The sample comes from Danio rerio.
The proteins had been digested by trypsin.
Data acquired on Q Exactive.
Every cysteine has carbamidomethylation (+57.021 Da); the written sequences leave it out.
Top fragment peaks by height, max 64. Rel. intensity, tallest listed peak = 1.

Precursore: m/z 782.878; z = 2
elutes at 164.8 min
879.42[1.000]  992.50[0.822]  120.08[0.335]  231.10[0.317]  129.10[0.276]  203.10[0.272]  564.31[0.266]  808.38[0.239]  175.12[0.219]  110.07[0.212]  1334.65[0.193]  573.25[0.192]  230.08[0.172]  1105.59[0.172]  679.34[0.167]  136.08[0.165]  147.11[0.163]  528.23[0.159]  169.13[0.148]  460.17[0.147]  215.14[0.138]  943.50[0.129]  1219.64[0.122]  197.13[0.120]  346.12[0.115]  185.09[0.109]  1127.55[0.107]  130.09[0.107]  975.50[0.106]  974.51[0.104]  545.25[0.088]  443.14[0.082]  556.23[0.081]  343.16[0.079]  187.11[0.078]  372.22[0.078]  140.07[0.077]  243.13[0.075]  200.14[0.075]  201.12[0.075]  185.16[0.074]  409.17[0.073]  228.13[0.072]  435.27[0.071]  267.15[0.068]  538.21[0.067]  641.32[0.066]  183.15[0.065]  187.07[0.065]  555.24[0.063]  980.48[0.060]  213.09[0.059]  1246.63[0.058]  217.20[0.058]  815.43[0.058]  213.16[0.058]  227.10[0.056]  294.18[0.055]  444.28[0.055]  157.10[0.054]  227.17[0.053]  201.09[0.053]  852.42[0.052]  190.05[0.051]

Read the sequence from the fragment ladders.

Converting the precursor at m/z 782.878 (2+) to neutral mass gives 1563.741 Da.

y series, read from the C-terminus, beginning at water plus a proton (19.018):
y1 175.12: +156.10 = R
y3 435.27: +260.15 = a gap (could be F + L/I, in either order)
y4 564.31: +129.04 = E
y5 679.34: +115.03 = D
y6 808.38: +129.04 = E
y7 879.42: +71.04 = A
y8 992.50: +113.08 = L/I
y9 1105.59: +113.09 = L/I
y10 1219.64: +114.05 = N
y11 1334.65: +115.01 = D
Interval from the last y ion to the full peptide (MH+): 230.10 = a gap (could be E + T, or M + V, in either order)

Beginning at a proton (1.007), read the b ions from the N-terminus:
b2 231.10: +230.09 = a gap (could be E + T, or M + V, in either order)
b3 346.12: +115.02 = D
b4 460.17: +114.05 = N
b5 573.25: +113.08 = L/I

Result: [gap 230.09]DNLLAEDE[gap 260.15]R, incomplete where a mass is shown. L stands for leucine or isoleucine, which have the same mass.

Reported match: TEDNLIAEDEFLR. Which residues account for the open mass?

TE weighs 230.090, for the gap of 230.09.
FL weighs 260.152, for the gap of 260.15.
Total: 1563.742 Da calculated, 1563.741 Da from the precursor.

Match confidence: 0.99
Fragment annotation: 879.42 y7+, 992.50 y8+, 120.08 F immonium, 231.10 b2+, 203.10 a2+, 564.31 y4+, 808.38 y6+, 175.12 y1+, 1334.65 y11+, 573.25 b5+, 230.08 internal DN, 1105.59 y9+, 679.34 y5+, 460.17 b4+, 1219.64 y10+, 346.12 b3+, 545.25 a5+, 443.14 b4-NH3+, 556.23 b5-NH3+, 343.16 internal DNL, 200.14 internal NL-CO, 228.13 internal NL, 435.27 y3+, 555.24 b5-H2O+, 213.09 b2-H2O+, 227.17 internal LI, 201.09 internal AE